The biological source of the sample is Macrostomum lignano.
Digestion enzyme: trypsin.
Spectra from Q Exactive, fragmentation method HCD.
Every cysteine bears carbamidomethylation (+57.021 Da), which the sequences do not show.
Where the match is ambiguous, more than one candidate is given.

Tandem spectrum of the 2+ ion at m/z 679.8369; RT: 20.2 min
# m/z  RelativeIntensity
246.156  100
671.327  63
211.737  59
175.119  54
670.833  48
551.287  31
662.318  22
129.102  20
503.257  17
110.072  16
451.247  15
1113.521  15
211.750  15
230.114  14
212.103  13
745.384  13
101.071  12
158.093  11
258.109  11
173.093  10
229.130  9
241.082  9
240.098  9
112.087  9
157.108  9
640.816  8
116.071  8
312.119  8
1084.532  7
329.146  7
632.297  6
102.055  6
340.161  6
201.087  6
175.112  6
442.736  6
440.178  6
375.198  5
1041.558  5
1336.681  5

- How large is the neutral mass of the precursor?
  Take the m/z, subtract 1.00728, multiply what remains by 2, and you get 1357.659 Da.

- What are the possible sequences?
  QEAERLEQEAR
Assignment confidence: near certain

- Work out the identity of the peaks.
  a1 (101.071), immonium E (102.055), immonium R-NH3 (112.087), y1-H2O (157.108), y1-NH3 (158.093), int. EA-CO (173.093), y1 (175.119), int. EA (201.087), y2-NH3 (229.130), a2 (230.114), b2-H2O (240.098), b2-NH3 (241.082), y2 (246.156), b2 (258.109), b3-NH3 (312.119), b3 (329.146), y3 (375.198), b4-H2O (440.178), y7-NH3^2 (442.736), y7^2 (451.247), y4 (503.257), y9^2 (551.287), y5 (632.297), parent-H2O^2 (670.833), parent-NH3^2 (671.327), y6 (745.384), y9-NH3 (1084.532), b9 (1113.521)

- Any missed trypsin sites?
  1 left uncut: after R5.

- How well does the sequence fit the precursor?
  The m/z should be 679.8366 in theory, so the error is +0.5 ppm.

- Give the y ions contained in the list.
  y1, y2, y3, y4, y5, y6, y7 and y9.

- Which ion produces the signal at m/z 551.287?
  At m/z 551.287: y9^2, corresponding to the last 9 residues (AERLEQEAR), charge 2+.